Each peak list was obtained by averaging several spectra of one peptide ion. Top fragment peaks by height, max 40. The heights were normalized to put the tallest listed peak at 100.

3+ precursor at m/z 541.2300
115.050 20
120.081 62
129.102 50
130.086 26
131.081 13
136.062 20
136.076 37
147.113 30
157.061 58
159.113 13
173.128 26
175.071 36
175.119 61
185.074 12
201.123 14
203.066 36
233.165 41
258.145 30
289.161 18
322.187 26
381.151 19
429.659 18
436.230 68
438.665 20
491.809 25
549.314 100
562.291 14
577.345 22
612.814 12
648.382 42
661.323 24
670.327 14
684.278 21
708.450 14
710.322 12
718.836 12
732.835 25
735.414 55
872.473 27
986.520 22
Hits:
1) SDDT[Phospho]HNHSVLFNR | 0.80
2) S[Phospho]DDTHNHSVLFNR | 0.20
The fragments leave the site open.
Annotated peaks, taking the likeliest candidate:
115.050 20 ?
120.081 62 Imm-F
129.102 50 ?
130.086 26 ?
131.081 13 ?
136.062 20 ?
136.076 37 ?
147.113 30 ?
157.061 58 ?
159.113 13 ?
173.128 26 ?
175.071 36 a2
175.119 61 y1
185.074 12 ?
201.123 14 ?
203.066 36 b2
233.165 41 ?
258.145 30 ?
289.161 18 y2
322.187 26 ?
381.151 19 ?
429.659 18 ?
436.230 68 y3
438.665 20 b8-H3PO4^2
491.809 25 ?
549.314 100 y4
562.291 14 y9^2
577.345 22 ?
612.814 12 ?
648.382 42 y5
661.323 24 y11-H3PO4^2
670.327 14 ?
684.278 21 ?
708.450 14 ?
710.322 12 ?
718.836 12 y12-H3PO4^2
732.835 25 ?
735.414 55 y6
872.473 27 y7
986.520 22 y8

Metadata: Derived from Escherichia coli. Precursor fragmentation: HCD.